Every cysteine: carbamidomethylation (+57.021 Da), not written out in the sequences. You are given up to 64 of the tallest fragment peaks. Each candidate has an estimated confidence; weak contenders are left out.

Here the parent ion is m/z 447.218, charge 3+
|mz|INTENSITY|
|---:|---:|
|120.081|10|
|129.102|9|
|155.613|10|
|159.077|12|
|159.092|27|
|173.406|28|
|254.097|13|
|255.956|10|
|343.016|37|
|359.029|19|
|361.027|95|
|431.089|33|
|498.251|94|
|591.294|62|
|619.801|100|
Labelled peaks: [(498.251, "y8^2+"), (591.294, "y9^2+ +W"), (619.801, "y10^2+ +G"), (159.077, "b2 +TG"), (159.092, "imm W")]
Leading candidate: TGWGVRDETYR
Match confidence: fairly confident
Modified residues: none; Elemental formula: C58H86N18O19; Calculated monoisotopic mass: 1338.6317 Da; Backbone bonds with an ion: 3 of 10; Measured neutral mass: 1338.632 Da; Order not shown by the fragments: G4-R11

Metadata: Sample species: Ferrimicrobium acidiphilum DSM 19497. Experimental condition: strain: DSM 19497; material: cells. Enzyme used for proteolysis: trypsin. Mass spectrometer Orbitrap Fusion, fragmentation HCD.